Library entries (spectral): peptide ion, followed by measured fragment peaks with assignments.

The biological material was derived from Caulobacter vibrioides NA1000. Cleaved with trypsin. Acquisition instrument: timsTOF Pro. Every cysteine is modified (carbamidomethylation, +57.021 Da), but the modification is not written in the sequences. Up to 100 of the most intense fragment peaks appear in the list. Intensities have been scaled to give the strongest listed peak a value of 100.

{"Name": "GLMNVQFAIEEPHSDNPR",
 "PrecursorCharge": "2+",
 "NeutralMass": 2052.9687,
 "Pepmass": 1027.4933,
 "data": [[342.18,1.17,"internal NVQ"],[386.22,2.61,"y3"],[387.21,1.35],[416.20,1.15,"b4"],[436.23,1.21],[487.27,2.14,"a5"],[498.23,3.32,"b5-17"],[515.26,5.40,"b5"],[550.31,4.39],[560.28,1.23],[588.27,2.78,"y5"],[620.35,1.19],[626.30,2.21,"b6-17"],[643.32,1.64,"b6"],[822.39,10.82,"y7"],[861.43,1.16,"b8"],[951.42,4.68,"y8"],[974.52,1.03,"b9"],[1080.47,5.52,"y9"],[1193.55,1.20,"y10"],[1232.60,2.93,"b11"],[1264.59,3.71,"y11"],[1751.83,3.37],[1988.02,1.43],[2034.94,7.92],[2051.01,30.49],[2053.09,4.64],[2053.98,100.00,"precursor"],[2062.03,2.40],[2070.07,1.42]]}
ID confidence: 0.99

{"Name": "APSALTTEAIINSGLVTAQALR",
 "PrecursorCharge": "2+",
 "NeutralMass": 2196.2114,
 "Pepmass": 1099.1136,
 "data": [[300.19,1.69],[327.16,1.46,"b4"],[359.24,2.59,"y3"],[440.25,3.47,"b5"],[482.26,1.05],[523.28,1.03,"b6-18"],[541.30,1.74,"b6"],[558.33,2.86,"y5"],[560.29,2.24],[588.30,2.84],[603.34,1.26],[606.31,1.17],[625.35,2.27],[659.34,1.18],[659.38,5.90,"y6"],[746.37,2.10],[753.38,2.14,"b8-18"],[758.42,1.63],[758.45,3.77,"y7"],[771.39,6.39,"b8"],[815.45,1.12],[816.43,1.57],[842.42,8.74,"b9"],[860.47,1.30],[871.54,1.10,"y8"],[875.94,1.51],[928.56,4.04,"y9"],[955.51,5.33,"b10"],[985.54,3.05],[1015.60,2.77,"y10"],[1068.59,3.69,"b11"],[1069.62,1.89],[1129.63,5.04,"y11"],[1160.63,1.11],[1202.24,1.71],[1242.71,4.10,"y12"],[1269.66,1.66,"b13"],[2178.19,9.18],[2195.08,6.98],[2197.22,100.00,"precursor"]]}
ID confidence: 0.99

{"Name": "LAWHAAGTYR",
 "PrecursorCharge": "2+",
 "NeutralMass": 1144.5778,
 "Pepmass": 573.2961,
 "data": [[237.12,1.44],[279.12,1.55],[288.20,1.67],[296.15,2.59,"internal WH-28"],[307.12,1.70],[321.15,1.39,"y2-17"],[324.14,7.01,"internal WH"],[338.18,1.37],[371.21,1.84,"b3"],[379.70,1.32],[394.70,1.04],[395.18,8.26,"internal AWH"],[433.21,1.35],[439.23,1.14,"y3"],[451.73,1.04],[463.25,1.23],[466.21,1.80],[479.22,1.41,"y4-17"],[480.27,10.21,"a4"],[496.25,14.47,"y4"],[504.27,1.04],[508.27,8.70,"b4"],[524.25,1.27],[537.26,3.38],[543.20,1.01],[549.27,1.09,"y5-18"],[551.31,3.60,"a5"],[556.28,2.01],[559.34,1.34],[564.27,1.06],[564.29,2.91,"precursor-18^2"],[564.80,1.23],[565.26,1.93],[567.29,51.95,"y5"],[579.29,2.63],[579.30,6.01,"b5"],[620.30,3.84],[638.33,100.00,"y6"],[648.31,1.99],[650.34,4.28,"b6"],[690.39,2.88],[757.38,1.13,"y7-18"],[775.36,1.56],[775.38,96.92,"y7"],[778.40,1.21],[790.40,1.27,"b8-18"],[808.41,1.09,"b8"],[815.38,2.55],[883.43,1.62],[926.43,2.78],[944.44,19.26,"y8-17"],[961.46,53.96,"y8"],[997.47,3.77],[1017.48,4.55],[1032.48,1.20],[1032.50,23.12,"y9"],[1042.48,2.57],[1101.56,1.15],[1145.59,94.92,"precursor"],[1146.56,7.14]]}
ID confidence: 0.99